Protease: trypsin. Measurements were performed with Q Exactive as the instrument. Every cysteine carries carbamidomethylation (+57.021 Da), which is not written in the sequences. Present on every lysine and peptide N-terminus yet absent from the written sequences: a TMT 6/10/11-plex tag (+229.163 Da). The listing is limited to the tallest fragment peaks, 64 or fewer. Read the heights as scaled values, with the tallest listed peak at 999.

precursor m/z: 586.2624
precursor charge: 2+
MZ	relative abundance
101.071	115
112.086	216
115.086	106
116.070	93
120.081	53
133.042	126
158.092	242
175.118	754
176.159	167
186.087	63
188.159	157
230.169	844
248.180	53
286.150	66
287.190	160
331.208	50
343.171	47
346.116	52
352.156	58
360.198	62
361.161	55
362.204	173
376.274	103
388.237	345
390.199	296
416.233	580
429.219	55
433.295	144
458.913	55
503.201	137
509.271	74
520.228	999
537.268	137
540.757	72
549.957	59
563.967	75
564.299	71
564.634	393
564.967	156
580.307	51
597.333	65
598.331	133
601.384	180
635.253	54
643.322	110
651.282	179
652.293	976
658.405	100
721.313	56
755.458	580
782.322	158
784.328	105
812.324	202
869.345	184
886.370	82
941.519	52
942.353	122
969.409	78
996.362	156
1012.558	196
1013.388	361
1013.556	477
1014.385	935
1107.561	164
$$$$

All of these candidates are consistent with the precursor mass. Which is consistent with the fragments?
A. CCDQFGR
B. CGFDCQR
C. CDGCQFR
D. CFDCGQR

The answer is CFDCGQR, option D.

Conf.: confident
Peak annotations: 101.071: imm(Q); 112.086: imm(R-NH3); 120.081: imm(F); 133.042: imm(C(cam)); 158.092: y1-NH3; 175.118: y1; 230.169: intact tag; 286.150: y2-NH3; 343.171: y3-NH3; 346.116: internal CGQ; 360.198: y3; 362.204: a1; 390.199: b1; 503.201: y4-NH3; 509.271: a2; 520.228: y4; 537.268: b2; 635.253: y5; 652.293: b3; 782.322: y6; 784.328: a4; 812.324: b4; 869.345: b5